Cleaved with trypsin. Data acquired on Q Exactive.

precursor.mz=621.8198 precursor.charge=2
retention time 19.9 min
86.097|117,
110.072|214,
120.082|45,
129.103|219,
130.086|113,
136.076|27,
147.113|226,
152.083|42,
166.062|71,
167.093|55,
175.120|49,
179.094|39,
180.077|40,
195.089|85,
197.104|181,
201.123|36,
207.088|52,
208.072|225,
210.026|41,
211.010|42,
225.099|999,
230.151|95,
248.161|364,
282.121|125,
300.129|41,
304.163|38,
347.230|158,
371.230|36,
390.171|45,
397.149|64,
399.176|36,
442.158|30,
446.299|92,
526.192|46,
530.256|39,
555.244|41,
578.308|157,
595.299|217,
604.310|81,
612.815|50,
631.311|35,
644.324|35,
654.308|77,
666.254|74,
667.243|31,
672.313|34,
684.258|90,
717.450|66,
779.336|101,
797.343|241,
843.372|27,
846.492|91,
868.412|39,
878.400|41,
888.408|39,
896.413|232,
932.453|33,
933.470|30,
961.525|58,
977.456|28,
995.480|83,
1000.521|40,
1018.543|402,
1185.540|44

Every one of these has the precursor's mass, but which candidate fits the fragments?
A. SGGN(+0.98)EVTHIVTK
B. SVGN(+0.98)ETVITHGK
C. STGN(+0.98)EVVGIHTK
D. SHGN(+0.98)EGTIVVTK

Candidate D. Series b and y, matched ions: 6 for A, 2 for B, 4 for C and 18 for D.

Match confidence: 99%
Interpreted peaks: imm L/I = 86.097, imm H = 110.072, y1-H2O = 129.103, y1-NH3 = 130.086, y1 = 147.113, internal HG-CO = 167.093, internal HG = 195.089, a2 = 197.104, internal VT = 201.123, b2-H2O = 207.088, b2 = 225.099, y2-H2O = 230.151, y2 = 248.161, b3 = 282.121, y3 = 347.230, internal GTIV = 371.230, b8-H2O^2 = 390.171, b4 = 397.149, b8^2 = 399.176, y4 = 446.299, b5 = 526.192, y11^2 = 578.308, precursor-H2O^2 = 612.815, b7-H2O = 666.254, b7 = 684.258, y7 = 717.450, b8-H2O = 779.336, b8 = 797.343, y8 = 846.492, b9-H2O = 878.400, b9 = 896.413, y9 = 961.525, b10 = 995.480, y10 = 1018.543